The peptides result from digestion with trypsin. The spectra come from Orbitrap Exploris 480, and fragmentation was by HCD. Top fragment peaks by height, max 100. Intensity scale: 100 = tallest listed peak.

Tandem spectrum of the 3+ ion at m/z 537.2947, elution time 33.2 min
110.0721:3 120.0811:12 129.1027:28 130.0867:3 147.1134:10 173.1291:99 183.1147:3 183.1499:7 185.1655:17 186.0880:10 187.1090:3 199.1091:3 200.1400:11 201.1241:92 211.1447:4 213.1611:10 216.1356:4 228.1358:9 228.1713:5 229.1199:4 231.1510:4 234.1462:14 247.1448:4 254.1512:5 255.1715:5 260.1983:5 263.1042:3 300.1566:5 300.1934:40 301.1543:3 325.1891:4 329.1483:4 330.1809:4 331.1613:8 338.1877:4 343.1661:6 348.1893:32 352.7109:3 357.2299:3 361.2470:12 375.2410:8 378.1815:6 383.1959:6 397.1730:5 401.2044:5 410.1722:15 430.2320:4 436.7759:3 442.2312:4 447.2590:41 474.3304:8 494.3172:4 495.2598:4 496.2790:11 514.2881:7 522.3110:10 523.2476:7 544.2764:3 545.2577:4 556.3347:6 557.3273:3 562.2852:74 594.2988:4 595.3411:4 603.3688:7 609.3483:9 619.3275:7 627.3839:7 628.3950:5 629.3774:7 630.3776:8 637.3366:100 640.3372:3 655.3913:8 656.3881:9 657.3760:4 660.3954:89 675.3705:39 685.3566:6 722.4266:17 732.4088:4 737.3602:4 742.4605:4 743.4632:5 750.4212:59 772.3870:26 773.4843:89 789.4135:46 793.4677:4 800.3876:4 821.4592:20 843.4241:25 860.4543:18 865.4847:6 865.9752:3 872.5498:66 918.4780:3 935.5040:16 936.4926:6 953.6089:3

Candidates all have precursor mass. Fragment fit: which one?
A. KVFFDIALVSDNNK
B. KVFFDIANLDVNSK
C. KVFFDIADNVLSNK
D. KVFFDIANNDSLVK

(B)

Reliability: 0.99
Annotation: [(120.0811, "imm F"), (129.1027, "y1-H2O"), (130.0867, "y1-NH3"), (147.1134, "y1"), (186.0880, "int. AN"), (200.1400, "int. NL-CO"), (211.1447, "b2-NH3"), (216.1356, "y2-H2O"), (228.1358, "int. NL"), (228.1713, "b2"), (229.1199, "int. DI"), (234.1462, "y2"), (247.1448, "int. VF"), (263.1042, "int. FD"), (300.1566, "int. DIA"), (301.1543, "int. VNS"), (329.1483, "int. DVN"), (330.1809, "y3-H2O"), (331.1613, "y3-NH3"), (338.1877, "y6(2+)"), (348.1893, "y3"), (357.2299, "b3-H2O"), (375.2410, "b3"), (410.1722, "int. FFD"), (430.2320, "y4-NH3"), (442.2312, "int. NLDV"), (447.2590, "y4"), (494.3172, "a4"), (522.3110, "b4"), (544.2764, "y5-H2O"), (545.2577, "y5-NH3"), (562.2852, "y5"), (619.3275, "b5-H2O"), (637.3366, "b5"), (675.3705, "y6"), (722.4266, "a6"), (732.4088, "b6-H2O"), (750.4212, "b6"), (772.3870, "y7-NH3"), (789.4135, "y7"), (793.4677, "a7"), (821.4592, "b7"), (843.4241, "y8-NH3"), (860.4543, "y8"), (918.4780, "b8-NH3"), (935.5040, "b8")]
Probable second peptide in the scan: SLVLGEITIK [z=2] - b2 201.1241, y2 260.1983, b3 300.1934, y3 361.2470, y4 474.3304, y6 660.3954, y7 773.4843, y8 872.5498